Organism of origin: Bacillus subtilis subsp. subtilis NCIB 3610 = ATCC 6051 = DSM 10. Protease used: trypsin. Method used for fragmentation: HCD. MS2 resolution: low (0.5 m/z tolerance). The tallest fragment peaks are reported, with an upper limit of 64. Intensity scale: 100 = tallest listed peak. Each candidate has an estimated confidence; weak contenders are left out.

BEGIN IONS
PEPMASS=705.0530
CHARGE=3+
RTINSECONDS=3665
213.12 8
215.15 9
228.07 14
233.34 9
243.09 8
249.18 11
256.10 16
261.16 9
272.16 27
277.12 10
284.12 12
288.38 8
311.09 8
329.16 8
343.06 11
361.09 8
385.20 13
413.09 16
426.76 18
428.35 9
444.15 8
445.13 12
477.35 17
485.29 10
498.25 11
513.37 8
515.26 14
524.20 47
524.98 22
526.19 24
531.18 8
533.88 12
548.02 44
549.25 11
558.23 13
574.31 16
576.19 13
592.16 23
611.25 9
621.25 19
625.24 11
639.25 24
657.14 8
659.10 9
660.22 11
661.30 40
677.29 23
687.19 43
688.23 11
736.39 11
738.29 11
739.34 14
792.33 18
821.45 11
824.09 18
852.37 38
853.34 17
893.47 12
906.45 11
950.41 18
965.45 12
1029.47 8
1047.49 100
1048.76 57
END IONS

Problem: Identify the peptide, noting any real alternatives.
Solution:
  LPDAEIVNLTPGTMLYLPR: 99%

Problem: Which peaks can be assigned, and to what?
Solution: 272.16 (y2) | 385.20 (y3) | 524.20 (y9 2+) | 526.19 (b5) | 531.18 (y4-NH3) | 533.88 (b10 2+) | 611.25 (a6 or b12 2+) | 621.25 (b6-H2O) | 639.25 (b6) | 661.30 (y5) | 738.29 (b7) | 792.33 (y6) | 852.37 (b8) | 853.34 (b8 isotope) | 893.47 (y7) | 950.41 (y8) | 965.45 (b9) | 1047.49 (y9)

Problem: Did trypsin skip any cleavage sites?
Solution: Missed cleavages: none.